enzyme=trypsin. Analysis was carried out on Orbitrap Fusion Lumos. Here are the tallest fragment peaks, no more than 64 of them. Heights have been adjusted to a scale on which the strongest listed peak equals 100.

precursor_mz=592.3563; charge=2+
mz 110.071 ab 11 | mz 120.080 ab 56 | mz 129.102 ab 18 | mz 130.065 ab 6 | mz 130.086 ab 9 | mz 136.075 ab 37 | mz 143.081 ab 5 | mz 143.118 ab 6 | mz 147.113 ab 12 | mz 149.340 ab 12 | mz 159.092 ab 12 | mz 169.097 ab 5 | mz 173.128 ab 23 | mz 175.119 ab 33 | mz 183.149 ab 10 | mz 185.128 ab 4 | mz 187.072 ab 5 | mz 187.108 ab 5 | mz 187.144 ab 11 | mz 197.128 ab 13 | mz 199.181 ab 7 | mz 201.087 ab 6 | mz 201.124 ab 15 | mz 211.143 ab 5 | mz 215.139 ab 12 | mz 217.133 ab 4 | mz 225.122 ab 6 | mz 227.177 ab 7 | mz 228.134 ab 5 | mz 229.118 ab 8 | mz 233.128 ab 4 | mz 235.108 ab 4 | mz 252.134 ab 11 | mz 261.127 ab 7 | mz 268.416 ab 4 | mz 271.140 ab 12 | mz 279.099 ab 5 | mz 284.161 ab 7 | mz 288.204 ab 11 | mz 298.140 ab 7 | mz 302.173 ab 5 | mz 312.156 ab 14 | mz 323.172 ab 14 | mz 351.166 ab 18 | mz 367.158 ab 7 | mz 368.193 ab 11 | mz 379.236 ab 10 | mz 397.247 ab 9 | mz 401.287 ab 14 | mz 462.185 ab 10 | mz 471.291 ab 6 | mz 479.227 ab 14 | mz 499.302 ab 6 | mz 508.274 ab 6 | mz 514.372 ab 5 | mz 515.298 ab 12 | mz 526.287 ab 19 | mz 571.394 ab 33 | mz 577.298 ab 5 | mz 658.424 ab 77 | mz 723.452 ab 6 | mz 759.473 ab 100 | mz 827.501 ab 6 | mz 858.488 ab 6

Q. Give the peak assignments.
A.
y7: 759.473
y6: 658.424
y1: 175.119
y5: 571.394
int. LS-28: 173.128
b5: 526.287
int. LS: 201.124
y3: 401.287
b3: 312.156
a2: 197.128
int. LT: 215.139
int. LT-28: 187.144
y2: 288.204
int. LL: 227.177
int. LL-28: 199.181
a3: 284.161
y9-18(2+): 471.291
b2: 225.122
b5-18: 508.274
y4: 514.372
int. SLT: 302.173

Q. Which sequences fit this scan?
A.
* [Gln->pyro-Glu]-QLSLTSGLLIR (confidence 0.99)

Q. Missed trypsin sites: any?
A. Missed sites: 0.

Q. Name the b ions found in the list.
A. b2, b3 and b5.